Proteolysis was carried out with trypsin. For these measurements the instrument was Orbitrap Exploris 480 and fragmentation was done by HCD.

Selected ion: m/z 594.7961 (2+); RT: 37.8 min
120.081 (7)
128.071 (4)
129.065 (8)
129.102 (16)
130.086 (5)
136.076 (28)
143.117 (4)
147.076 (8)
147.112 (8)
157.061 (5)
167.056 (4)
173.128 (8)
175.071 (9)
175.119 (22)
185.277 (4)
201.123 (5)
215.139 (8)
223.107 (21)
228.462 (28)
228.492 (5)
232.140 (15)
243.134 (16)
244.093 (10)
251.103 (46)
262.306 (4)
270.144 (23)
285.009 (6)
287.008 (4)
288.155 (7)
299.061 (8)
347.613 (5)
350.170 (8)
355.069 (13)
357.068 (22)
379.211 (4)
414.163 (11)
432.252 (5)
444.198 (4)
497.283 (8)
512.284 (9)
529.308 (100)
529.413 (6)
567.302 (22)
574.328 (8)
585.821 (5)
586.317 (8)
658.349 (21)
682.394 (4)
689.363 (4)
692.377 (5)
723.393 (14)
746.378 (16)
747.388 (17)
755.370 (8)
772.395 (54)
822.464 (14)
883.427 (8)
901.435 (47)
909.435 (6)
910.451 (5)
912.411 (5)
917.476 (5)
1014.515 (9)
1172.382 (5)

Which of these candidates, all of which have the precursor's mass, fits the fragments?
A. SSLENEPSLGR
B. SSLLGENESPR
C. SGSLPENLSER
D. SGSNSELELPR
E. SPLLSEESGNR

Pick A, SSLENEPSLGR. Matches among the b and y ions: 10 for A, 5 for B, 1 for C, 1 for D and 1 for E.

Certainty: 0.99
Annotation:
mz,ion
529.308,y5
772.395,y7
901.435,y8
270.144,b3-H2O
175.119,y1
658.349,y6
243.134,internal LE
232.140,y2
244.093,internal EN
1014.515,y9
512.284,y5-NH3
175.071,b2
147.076,a2
215.139,internal LE-CO
173.128,internal SL-CO
755.370,y7-NH3
883.427,y8-H2O
288.155,b3
432.252,y4
157.061,b2-H2O
201.123,internal SL